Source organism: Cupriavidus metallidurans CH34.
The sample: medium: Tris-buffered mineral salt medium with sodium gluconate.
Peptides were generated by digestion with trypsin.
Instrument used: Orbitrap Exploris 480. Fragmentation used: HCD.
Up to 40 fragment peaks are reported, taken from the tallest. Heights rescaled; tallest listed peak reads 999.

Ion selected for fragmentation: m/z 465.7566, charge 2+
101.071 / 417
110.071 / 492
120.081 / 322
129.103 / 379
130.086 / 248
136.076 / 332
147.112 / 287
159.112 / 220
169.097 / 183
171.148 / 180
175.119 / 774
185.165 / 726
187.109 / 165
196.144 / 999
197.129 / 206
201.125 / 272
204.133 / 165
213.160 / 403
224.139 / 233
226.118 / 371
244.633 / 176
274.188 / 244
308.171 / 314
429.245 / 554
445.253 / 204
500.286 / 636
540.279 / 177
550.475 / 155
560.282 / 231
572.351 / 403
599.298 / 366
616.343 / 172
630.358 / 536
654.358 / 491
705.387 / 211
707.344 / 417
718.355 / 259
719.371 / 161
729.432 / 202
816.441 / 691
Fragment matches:
y1	175.119
y2	274.188
y4	500.286
y6	718.355
b2	213.160
y6-CH4SO	654.358
a2	185.165
First choice: VLAM[+15.9949]PEVR
Probability: 0.95
Runners-up: n/a
Mods: oxidation on M4
Formula: C40H71N11O12S
Mass error: -1.9 ppm
Share of listed intensity explained: 25%
Cleavages seen: 4 of 7
Protein: Extra-cytoplasmic Solute Receptor (bug, Q1LHA0)
Protein positions: 309-316
Observed mass: 929.499 Da
Order not fixed by the main ion series: V1-L2, A3-M4, P5-E6